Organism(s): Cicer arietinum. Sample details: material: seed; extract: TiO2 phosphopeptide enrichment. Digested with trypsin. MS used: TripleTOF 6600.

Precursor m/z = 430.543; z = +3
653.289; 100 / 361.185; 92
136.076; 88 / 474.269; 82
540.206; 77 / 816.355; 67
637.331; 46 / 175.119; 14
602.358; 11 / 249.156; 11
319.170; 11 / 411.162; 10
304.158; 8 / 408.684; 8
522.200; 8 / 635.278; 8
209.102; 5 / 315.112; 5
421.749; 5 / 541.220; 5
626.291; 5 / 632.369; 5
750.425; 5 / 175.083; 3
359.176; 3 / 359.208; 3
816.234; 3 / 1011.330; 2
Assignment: HASDELYLGER
Match confidence: 99%
PTMs: none; Chemical formula: C55H84N16O20; Matched intensity: 91%; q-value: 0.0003; Residues whose order the peaks leave open: H1-A2, S3-D4
Fragment ions:
Y immonium: 136.08
y(1): 175.12
b(2): 209.10
y(2): 304.16
y(5)^2+: 319.17
y(3): 361.19
b(7)^2+: 408.68
b(4): 411.16
y(4): 474.27
b(5)-18: 522.20
b(5): 540.21
b(6)-18: 635.28
y(5): 637.33
b(6): 653.29
y(6): 750.43
b(7): 816.36